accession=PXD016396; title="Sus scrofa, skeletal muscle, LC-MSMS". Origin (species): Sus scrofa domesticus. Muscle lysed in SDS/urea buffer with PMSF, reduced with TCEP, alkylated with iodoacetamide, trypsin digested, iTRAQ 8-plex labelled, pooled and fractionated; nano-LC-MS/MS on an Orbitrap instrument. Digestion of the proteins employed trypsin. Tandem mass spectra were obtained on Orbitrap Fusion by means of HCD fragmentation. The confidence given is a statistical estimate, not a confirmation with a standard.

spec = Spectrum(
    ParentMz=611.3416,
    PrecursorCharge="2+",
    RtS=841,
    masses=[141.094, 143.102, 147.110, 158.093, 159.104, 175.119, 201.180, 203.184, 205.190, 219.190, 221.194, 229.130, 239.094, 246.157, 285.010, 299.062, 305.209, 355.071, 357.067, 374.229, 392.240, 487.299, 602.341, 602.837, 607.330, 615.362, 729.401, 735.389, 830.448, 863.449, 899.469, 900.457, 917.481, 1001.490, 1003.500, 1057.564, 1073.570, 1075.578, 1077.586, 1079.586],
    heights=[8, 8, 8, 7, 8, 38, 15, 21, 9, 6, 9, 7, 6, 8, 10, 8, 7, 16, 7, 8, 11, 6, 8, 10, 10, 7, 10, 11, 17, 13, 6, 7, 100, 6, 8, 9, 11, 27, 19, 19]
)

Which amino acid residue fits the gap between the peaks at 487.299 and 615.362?
The step is 128.063; glutamine (Q) has residue mass 128.059 and matches it.

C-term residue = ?
Arginine [R].

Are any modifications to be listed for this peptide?
Yes, the peptide bears an iTRAQ 8-plex tag on the N-terminus.

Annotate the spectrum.
175.119 is y1, 246.157 is y2, 487.299 is y4, 615.362 is y5, 729.401 is y6, 830.448 is y7, 392.240 is b1, 607.330 is b3, 735.389 is b4, 863.449 is b5, 158.093 is y1-NH3, 229.130 is y2-NH3, 602.341 is precursor-H2O^2, 602.837 is precursor-NH3^2

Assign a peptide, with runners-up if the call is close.
- [+304.2054]-STNQQLAR	0.99